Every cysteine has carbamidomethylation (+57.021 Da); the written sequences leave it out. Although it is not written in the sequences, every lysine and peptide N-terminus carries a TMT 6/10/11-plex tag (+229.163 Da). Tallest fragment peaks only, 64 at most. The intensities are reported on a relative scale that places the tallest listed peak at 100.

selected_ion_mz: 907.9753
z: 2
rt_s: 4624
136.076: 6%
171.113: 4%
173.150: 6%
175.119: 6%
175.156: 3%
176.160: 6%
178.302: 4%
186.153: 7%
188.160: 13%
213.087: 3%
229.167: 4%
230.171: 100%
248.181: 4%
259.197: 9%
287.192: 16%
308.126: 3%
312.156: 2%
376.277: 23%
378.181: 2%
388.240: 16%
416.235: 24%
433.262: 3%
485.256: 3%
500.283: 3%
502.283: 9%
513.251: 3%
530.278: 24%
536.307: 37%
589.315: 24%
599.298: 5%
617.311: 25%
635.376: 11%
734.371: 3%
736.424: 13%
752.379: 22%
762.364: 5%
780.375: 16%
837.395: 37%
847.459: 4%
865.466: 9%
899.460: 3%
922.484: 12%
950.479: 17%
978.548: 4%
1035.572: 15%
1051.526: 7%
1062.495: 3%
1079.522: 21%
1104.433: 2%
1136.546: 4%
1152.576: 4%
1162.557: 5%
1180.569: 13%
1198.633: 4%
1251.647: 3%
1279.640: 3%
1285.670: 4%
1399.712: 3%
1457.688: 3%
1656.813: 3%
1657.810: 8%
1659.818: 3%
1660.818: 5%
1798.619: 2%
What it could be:
1. GENSYGLETVCK (prob. 99%)
Formula: C72[13C]8H129N17[15N]2O26S
Calculated monoisotopic mass: 1813.9286 Da
Precursor error: +4.1 ppm
Share of listed intensity explained: 85%
Bonds covered: 11 of 11
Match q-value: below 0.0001
Measured neutral mass: 1813.936 Da
Residues whose order the peaks leave open: none
Marked peaks:
136.08: immonium Y
171.11: internal GL
230.17: cleaved tag
259.20: a1+
287.19: b1+
308.13: internal SYG
376.28: y1+
388.24: a2+
416.24: b2+
502.28: a3+
513.25: b3-NH3+
530.28: b3+
536.31: y2+
589.32: a4+
599.30: b4-H2O+
617.31: b4+
635.38: y3+
736.42: y4+
752.38: a5+
762.36: b5-H2O+
780.38: b5+
837.40: b6+
847.46: y5-H2O+
865.47: y5+
899.46: p-NH3++
922.48: a7+
950.48: b7+
978.55: y6+
1035.57: y7+
1051.53: a8+
1062.50: b8-NH3+
1079.52: b8+
1152.58: a9+
1162.56: b9-H2O+
1180.57: b9+
1198.63: y8+
1251.65: a10+
1279.64: b10+
1285.67: y9+
1399.71: y10+

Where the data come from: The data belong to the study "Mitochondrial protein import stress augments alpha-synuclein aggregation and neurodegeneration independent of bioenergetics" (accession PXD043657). Sample origin: Mus musculus. Conditions of this sample: material: spinal cord, Triton X-100 insoluble fraction; extract: 0.5% Triton X-100 insoluble fraction. The peptides come from proteins digested with trypsin. Spectrometer: Orbitrap Fusion Lumos.